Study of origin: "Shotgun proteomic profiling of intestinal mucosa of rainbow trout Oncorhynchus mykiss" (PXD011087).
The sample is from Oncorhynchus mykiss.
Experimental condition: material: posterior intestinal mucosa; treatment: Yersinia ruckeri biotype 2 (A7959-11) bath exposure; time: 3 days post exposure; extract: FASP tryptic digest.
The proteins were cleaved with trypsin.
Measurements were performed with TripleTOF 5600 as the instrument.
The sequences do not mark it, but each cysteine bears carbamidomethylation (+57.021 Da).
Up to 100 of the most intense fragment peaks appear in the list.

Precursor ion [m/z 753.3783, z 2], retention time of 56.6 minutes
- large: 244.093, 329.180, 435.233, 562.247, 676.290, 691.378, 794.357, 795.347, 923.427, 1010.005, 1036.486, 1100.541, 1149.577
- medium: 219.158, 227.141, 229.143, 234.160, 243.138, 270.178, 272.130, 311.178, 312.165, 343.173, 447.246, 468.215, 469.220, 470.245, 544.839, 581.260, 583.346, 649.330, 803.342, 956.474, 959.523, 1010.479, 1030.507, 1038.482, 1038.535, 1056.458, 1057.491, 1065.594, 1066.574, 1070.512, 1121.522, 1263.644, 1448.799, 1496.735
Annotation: 794.357 -> y6; 1036.486 -> y8; 1149.577 -> y9; 244.093 -> b3; 583.346 -> b6
Sequences that fit:
1) GEGLLLEYSTHMR - 90%
Mods: none
Formula: C65H104N18O21S
Matched intensity: 26%
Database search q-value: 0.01